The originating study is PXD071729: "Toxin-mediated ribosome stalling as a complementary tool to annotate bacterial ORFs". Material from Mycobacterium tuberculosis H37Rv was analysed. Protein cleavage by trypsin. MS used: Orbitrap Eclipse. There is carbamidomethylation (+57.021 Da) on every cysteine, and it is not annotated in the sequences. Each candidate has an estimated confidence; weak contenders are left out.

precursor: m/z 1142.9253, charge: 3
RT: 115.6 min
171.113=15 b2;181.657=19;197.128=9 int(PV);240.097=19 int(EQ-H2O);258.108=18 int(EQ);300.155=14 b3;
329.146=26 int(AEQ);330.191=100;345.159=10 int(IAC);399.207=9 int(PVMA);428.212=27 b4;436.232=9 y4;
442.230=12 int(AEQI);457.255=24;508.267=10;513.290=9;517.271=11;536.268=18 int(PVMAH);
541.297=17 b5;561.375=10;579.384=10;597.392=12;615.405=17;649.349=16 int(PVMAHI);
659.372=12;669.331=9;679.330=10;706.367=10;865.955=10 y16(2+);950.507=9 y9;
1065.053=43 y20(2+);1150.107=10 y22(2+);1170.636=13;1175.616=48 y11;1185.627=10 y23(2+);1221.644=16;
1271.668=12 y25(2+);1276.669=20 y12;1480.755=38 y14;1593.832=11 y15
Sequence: VAEQIACLTAAGIPVMAHIGFTPQSVNTLGGFR
Probability correct: 90%
Other candidates: none
Calculated mass: 3425.7588 Da; Mass error: -1.4 ppm; Protein match: 3-methyl-2-oxobutanoate hydroxymethyltransferase (panB, P9WIL7); Measured neutral mass: 3425.754 Da